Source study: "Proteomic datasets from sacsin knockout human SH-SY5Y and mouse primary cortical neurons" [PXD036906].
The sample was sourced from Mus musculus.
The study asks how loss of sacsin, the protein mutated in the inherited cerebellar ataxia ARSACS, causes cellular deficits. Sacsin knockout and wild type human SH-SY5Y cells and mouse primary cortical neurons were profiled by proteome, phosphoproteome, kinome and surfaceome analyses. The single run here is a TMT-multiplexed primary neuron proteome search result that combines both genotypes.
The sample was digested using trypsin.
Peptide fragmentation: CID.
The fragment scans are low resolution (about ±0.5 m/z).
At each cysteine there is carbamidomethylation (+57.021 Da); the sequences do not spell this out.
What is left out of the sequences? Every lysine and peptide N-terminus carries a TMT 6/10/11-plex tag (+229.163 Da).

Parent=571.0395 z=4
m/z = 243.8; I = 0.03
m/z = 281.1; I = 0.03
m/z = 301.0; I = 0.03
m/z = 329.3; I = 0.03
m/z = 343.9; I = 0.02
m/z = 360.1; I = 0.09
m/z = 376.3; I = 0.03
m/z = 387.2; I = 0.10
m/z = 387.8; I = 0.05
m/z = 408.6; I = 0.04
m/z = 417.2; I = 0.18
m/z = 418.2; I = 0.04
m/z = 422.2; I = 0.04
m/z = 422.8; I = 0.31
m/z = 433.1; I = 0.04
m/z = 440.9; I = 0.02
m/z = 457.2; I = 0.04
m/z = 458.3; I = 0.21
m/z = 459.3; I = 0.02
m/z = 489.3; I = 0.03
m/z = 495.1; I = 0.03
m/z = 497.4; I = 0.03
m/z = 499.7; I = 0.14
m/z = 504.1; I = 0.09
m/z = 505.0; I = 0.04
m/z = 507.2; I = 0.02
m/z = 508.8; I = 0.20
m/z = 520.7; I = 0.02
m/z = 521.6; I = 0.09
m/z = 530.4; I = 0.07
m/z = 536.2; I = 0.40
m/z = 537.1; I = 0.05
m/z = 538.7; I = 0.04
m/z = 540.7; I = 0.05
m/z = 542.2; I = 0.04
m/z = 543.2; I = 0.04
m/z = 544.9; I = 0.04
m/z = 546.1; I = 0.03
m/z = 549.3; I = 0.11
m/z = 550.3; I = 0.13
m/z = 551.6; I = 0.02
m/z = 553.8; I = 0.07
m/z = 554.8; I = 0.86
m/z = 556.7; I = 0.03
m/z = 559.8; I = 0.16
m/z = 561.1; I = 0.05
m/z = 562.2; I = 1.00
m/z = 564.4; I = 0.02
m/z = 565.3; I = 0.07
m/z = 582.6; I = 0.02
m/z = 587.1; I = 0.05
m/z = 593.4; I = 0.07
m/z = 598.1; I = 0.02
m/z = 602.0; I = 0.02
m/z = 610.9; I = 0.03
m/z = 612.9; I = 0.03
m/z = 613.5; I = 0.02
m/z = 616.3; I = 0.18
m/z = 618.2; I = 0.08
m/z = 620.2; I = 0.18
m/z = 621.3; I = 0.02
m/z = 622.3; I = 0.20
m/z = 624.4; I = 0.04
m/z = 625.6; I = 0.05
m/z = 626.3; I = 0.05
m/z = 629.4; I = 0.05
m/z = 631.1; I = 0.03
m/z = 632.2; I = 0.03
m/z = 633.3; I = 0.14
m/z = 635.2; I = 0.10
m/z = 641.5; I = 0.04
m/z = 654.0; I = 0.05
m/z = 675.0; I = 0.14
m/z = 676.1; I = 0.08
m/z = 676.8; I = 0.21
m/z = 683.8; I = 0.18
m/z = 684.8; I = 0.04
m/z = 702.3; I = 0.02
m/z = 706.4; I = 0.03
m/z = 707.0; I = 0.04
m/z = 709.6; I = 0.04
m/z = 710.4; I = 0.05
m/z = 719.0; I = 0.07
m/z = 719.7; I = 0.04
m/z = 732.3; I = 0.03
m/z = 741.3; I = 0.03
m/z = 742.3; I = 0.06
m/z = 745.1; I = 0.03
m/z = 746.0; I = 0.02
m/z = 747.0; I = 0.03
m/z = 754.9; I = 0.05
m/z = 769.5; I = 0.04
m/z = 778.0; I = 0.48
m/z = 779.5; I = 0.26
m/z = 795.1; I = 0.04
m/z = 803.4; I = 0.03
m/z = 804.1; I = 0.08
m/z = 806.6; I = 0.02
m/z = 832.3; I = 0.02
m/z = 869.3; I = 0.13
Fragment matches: 422.8 is b7^2; 458.3 is b8^2; 683.8 is y15^2; 417.2 is y5; 559.8 is y13^2; 675.0 is y15-18^2 or y9; 633.3 is y14^2; 504.1 is y6; 360.1 is y4; 618.2 is y8; 804.1 is b14^2; 418.2 is y5 13C; 505.0 is y6 13C; 702.3 is b5
Match: QTTAAAAATFSEQVGGGSGGAGR (99%)
Modifications: only the fixed ones; Chemical formula: C91[13C]4H154N29[15N]O35; Calculated mass: 2280.1297 Da; Mass error: -0.4 ppm; Intensity explained: 19%; Bonds covered: 10 of 22; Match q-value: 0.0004; Order not fixed by the main ion series: Q1-A5, S11-V14, G20-R23